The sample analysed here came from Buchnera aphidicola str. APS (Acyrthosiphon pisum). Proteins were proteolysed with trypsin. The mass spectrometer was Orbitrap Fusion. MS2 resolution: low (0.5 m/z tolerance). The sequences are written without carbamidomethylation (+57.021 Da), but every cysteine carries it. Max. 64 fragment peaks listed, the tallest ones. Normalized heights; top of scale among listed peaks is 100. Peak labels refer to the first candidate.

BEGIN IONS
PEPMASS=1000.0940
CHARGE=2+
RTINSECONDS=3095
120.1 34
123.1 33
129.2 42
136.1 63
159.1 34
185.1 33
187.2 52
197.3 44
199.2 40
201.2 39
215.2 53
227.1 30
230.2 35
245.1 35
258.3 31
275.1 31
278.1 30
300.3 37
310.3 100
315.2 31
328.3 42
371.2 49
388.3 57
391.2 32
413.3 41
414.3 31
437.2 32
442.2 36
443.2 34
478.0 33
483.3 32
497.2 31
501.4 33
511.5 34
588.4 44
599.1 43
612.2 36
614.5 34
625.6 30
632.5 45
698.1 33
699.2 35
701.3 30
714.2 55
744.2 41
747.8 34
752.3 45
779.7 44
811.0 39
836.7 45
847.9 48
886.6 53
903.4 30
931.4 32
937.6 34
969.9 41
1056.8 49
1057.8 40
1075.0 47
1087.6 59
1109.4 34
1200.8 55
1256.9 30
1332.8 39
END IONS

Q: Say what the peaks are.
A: 187.2 [a2] | 215.2 [b2] | 275.1 [y2] | 300.3 [a3] | 328.3 [b3] | 388.3 [y3] | 501.4 [y4] | 588.4 [y5] | 836.7 [y17^2] | 886.6 [y8] | 1056.8 [y10] | 1057.8 [y10 M+1] | 1256.9 [y12]

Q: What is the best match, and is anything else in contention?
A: ITILGSTGSIGINALSIIQK (confident)